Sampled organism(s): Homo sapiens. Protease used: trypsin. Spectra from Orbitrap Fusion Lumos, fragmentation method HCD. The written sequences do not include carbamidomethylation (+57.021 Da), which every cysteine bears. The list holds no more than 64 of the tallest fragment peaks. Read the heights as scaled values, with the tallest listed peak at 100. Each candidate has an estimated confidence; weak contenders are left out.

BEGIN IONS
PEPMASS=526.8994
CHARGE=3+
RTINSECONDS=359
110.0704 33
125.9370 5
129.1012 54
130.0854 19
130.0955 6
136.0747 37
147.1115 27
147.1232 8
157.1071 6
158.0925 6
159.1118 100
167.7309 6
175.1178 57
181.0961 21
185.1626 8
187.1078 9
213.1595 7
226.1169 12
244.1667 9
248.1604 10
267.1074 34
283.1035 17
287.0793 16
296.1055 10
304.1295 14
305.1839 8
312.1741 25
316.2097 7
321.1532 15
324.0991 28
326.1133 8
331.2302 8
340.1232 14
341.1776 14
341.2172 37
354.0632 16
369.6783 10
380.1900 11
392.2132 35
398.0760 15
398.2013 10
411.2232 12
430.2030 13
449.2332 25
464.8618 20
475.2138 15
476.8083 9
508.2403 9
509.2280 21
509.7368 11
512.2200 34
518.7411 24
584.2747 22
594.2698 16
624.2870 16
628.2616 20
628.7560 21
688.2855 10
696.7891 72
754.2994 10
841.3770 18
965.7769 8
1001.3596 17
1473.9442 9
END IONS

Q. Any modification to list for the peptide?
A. No, none to report.

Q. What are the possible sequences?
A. SVHREESCSDSGTK 99%

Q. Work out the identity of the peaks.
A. 110.0704 = imm H; 129.1012 = y1-H2O; 130.0854 = y1-NH3; 147.1115 = y1; 159.1118 = a2; 187.1078 = b2; 248.1604 = y2; 305.1839 = y3; 369.6783 = b6++; 392.2132 = y4; 464.8618 = y12+++; 594.2698 = y6; 628.2616 = y11++; 628.7560 = b11-H2O++; 688.2855 = y12-NH3++; 696.7891 = y12++; 754.2994 = y7